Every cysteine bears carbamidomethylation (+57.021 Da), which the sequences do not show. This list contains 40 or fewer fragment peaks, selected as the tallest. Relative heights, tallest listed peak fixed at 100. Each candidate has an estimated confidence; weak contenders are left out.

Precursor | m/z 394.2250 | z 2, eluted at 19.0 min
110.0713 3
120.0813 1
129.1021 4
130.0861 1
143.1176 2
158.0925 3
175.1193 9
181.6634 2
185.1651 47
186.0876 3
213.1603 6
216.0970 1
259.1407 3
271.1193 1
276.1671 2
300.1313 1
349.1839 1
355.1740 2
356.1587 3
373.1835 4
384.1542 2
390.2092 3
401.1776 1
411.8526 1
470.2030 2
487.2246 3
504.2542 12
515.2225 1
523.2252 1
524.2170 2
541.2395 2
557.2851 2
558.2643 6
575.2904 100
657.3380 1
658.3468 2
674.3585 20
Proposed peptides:
1. LVANNTR [0.99]
Modifications: none
Molecular formula: C32H58N12O11
Bonds covered: 6 of 6
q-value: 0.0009
Precursor neutral mass: 786.435 Da
Stretches of unproven order: none
Labelled peaks:
110.0713 3 ?
120.0813 1 ?
129.1021 4 ?
130.0861 1 ?
143.1176 2 ?
158.0925 3 y1-NH3
175.1193 9 y1
181.6634 2 ?
185.1651 47 a2
186.0876 3 int(AN)
213.1603 6 b2
216.0970 1 int(NT)
259.1407 3 y2-NH3
271.1193 1 ?
276.1671 2 y2
300.1313 1 int(ANN)
349.1839 1 ?
355.1740 2 ?
356.1587 3 ?
373.1835 4 y3-NH3
384.1542 2 ?
390.2092 3 y3
401.1776 1 int(ANNT)
411.8526 1 ?
470.2030 2 ?
487.2246 3 y4-NH3
504.2542 12 y4
515.2225 1 ?
523.2252 1 ?
524.2170 2 ?
541.2395 2 ?
557.2851 2 y5-H2O
558.2643 6 y5-NH3
575.2904 100 y5
657.3380 1 y6-NH3
658.3468 2 ?
674.3585 20 y6

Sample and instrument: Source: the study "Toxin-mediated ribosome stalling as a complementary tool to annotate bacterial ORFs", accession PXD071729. The sample was prepared from Mycobacterium tuberculosis H37Rv. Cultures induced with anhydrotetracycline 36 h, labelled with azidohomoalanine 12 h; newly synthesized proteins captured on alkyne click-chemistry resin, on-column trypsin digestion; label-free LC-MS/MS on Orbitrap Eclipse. Protein digestion was performed with trypsin. Measurements were performed with Orbitrap Eclipse as the instrument.